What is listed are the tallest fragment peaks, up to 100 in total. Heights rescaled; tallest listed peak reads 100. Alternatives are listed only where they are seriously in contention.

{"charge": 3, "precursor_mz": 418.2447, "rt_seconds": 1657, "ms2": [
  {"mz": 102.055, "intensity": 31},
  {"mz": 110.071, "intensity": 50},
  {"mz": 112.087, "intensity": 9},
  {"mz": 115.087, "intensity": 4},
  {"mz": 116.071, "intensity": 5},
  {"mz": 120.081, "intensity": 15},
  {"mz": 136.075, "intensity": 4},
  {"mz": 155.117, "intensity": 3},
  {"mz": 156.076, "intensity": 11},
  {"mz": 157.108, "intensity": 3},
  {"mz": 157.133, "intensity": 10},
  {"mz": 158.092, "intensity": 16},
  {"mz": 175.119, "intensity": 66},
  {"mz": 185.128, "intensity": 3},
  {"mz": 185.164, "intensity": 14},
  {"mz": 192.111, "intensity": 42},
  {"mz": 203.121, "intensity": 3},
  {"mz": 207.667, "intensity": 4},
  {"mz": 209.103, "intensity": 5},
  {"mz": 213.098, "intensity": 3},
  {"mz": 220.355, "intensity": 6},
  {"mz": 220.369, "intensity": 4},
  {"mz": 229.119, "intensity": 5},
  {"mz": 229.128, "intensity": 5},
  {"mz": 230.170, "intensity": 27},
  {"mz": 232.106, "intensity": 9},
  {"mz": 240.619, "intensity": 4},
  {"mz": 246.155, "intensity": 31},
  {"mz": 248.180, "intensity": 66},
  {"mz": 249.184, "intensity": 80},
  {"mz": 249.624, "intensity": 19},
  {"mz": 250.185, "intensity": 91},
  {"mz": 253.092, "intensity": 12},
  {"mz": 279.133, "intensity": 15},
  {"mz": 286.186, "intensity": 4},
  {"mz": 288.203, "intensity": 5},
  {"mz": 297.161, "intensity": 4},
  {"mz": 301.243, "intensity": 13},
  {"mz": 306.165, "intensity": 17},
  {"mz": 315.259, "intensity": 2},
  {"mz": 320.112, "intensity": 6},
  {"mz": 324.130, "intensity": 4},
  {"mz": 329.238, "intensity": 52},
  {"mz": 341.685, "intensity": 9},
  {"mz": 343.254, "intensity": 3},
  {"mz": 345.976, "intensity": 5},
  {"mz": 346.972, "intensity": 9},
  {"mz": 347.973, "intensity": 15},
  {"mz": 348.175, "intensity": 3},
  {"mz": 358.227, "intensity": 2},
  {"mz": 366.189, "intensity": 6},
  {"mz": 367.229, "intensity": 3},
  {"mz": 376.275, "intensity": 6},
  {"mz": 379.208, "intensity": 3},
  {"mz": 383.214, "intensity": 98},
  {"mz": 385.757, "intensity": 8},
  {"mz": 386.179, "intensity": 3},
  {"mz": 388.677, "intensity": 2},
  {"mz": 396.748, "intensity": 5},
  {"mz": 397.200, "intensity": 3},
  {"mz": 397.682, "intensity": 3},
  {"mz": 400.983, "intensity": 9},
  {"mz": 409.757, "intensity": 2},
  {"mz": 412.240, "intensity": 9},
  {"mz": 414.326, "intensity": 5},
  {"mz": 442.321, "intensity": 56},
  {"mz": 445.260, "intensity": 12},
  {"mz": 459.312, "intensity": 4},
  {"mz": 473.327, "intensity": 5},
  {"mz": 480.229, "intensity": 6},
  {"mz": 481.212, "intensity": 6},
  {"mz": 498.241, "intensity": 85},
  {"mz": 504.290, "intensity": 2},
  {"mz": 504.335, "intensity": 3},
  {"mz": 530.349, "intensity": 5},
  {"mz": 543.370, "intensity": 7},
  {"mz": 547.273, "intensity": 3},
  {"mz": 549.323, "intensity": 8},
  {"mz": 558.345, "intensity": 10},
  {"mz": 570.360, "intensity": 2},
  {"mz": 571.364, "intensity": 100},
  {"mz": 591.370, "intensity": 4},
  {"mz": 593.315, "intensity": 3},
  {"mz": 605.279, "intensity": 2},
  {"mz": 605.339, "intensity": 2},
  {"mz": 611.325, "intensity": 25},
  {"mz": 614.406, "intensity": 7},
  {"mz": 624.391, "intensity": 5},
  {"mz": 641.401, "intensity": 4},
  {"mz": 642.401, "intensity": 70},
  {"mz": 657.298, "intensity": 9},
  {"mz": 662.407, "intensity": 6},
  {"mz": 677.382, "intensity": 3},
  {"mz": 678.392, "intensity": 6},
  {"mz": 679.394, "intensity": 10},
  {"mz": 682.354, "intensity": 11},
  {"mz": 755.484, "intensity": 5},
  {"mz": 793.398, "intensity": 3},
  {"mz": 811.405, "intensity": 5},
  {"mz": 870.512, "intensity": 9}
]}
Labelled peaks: {"y1 +R": 175.12, "y2 +A": 246.16, "y3 +H": 383.21, "y3^2": 192.11, "y4 +N[Deamidated]": 498.24, "y4^2": 249.62, "y5 +L": 611.33, "y5^2": 306.17, "y6^2 +A": 341.69, "y7 +E": 811.41, "b1 +[TMT6plex]-V": 329.24, "b2 +I": 442.32, "b3 +E": 571.36, "b4 +A": 642.40, "b5 +L": 755.48, "b6 +N[Deamidated]": 870.51, "b7^2 +H": 504.29, "y1-H2O": 157.11, "y1-NH3": 158.09, "y2-NH3": 229.13, "y3-NH3": 366.19, "y4-H2O": 480.23, "y4-NH3": 481.21, "y7-H2O": 793.40, "y7-H2O^2": 397.20, "b4-H2O": 624.39, "a1": 301.24, "a2": 414.33, "a3": 543.37, "a4": 614.41, "precursor-H2O^3": 412.24, "int(AL-CO)": 157.13, "int(AL)": 185.13, "int(HA)": 209.10, "int(LN[Deamidated])": 229.12, "int(N[Deamidated]H)": 253.09, "int(N[Deamidated]HA)": 324.13, "imm E": 102.06, "imm H": 110.07, "imm R-NH3": 112.09, "whole tag": 230.17}
Hits:
1. [TMT6plex]-VIEALN[Deamidated]HAR (0.99)
Mods: a TMT 6/10/11-plex tag on the N-terminus and deamidation on N6 | Formula: C52[13C]4H94N15[15N]O16 | Theoretical neutral mass: 1251.7138 Da | Mass error: -1.2 ppm | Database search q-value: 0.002 | Source protein: Bacterioferritin (DQK91_16975, A0A6P1ZEG7) | Residues: 10-18 | Order not shown by the fragments: none

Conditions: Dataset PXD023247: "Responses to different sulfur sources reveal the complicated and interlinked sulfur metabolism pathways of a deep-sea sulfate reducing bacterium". The origin of the sample is Oceanidesulfovibrio marinus. Sample conditions: run type: fraction series; strain: CS1; material: cells. Peptides were produced with trypsin as the protease. MS2 spectra: HCD, acquired on Q Exactive Plus.